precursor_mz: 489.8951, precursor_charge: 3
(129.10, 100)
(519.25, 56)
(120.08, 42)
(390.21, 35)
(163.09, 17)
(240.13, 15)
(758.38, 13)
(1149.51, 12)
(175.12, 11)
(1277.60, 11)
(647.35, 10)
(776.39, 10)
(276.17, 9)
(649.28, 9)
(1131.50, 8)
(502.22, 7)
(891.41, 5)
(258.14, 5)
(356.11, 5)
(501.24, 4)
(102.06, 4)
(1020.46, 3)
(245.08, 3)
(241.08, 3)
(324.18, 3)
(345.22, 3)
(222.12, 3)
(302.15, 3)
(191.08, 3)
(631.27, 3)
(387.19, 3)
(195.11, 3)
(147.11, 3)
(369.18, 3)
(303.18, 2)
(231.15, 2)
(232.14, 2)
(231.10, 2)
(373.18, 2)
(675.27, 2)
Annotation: 519.25 (y4) | 120.08 (F immonium) | 390.21 (y3) | 163.09 (a1) | 240.13 (int KE-H2O) | 758.38 (y6-H2O) | 1149.51 (y9) | 175.12 (y1) | 1277.60 (y10) | 647.35 (y5) | 776.39 (y6) | 1131.50 (y9-H2O) | 502.22 (int KEED) | 891.41 (y7) | 258.14 (int KE) | 501.24 (y4-H2O) | 102.06 (E immonium) | 1020.46 (y8) | 245.08 (int ED) | 324.18 (y5 2+) | 302.15 (b2-NH3) | 191.08 (b1) | 303.18 (y2) | 373.18 (y3-NH3) | 675.27 (b5-NH3)
Top candidate: [Carbamyl]-FKEEDEKESQR
Assignment confidence: fairly high, 90%
Other possibilities: none
Modified residues: carbamylation on the N-terminus | Molecular formula: C60H94N18O25 | Theoretical neutral mass: 1466.6638 Da | Mass error: -0.2 ppm | Backbone bonds with an ion: 10 of 10 | Neutral mass: 1466.663 Da

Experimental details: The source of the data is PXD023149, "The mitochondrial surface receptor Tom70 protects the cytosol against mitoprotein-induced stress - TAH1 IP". Sample: Saccharomyces cerevisiae. Conditions of this sample: material: cell lysate; extract: GFP-Trap immunoprecipitate. Proteolytic enzyme: trypsin. The mass spectrometer used for acquisition was Q Exactive HF. Where isotope peaks gave a fragment's charge, it was converted to its singly charged m/z.